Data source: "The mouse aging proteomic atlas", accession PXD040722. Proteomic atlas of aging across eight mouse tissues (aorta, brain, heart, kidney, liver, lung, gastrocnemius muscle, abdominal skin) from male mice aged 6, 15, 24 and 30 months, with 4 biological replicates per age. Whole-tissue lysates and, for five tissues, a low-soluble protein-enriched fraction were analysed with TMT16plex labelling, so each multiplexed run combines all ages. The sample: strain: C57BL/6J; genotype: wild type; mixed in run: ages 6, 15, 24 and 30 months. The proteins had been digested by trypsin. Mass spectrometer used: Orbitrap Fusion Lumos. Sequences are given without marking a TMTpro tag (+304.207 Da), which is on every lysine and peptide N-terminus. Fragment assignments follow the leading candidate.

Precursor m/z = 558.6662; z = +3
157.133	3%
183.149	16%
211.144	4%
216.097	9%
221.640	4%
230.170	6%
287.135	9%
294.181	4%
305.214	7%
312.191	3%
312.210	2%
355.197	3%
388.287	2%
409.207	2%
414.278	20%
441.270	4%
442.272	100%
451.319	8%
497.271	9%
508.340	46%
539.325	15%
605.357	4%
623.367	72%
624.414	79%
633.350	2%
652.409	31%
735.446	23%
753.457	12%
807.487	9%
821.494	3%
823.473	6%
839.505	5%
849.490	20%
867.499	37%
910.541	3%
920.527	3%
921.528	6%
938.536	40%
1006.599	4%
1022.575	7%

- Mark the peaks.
  internal PI-CO = 183.15, internal PI = 211.14, internal TN = 216.10, b1++ = 221.64, internal TNA = 287.14, internal PIT-H2O = 294.18, tag ion = 305.21, internal PIT = 312.19, a1 = 414.28, b1 = 442.27, y1 = 451.32, internal PITNA = 497.27, y2 = 508.34, b2 = 539.33, y3-H2O = 605.36, y3 = 623.37, a3 = 624.41, b3 = 652.41, b4-H2O = 735.45, b4 = 753.46, y5 = 807.49, a5 = 839.51, b5-H2O = 849.49, b5 = 867.50, a6 = 910.54, b6-H2O = 920.53, y6 = 921.53, b6 = 938.54, y7 = 1022.58

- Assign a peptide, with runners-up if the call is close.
  HPITNAIDGK (prob. 99%)

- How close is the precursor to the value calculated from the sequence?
  Using the theoretical m/z of 558.6659, one obtains an error of +0.6 ppm.

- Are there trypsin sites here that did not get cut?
  Missed sites: 0.

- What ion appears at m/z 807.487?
  The signal at m/z 807.487 corresponds to y5, namely the last 5 residues (AIDGK), charge 1+.

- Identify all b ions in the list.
  b1, b2, b3, b4, b5 and b6.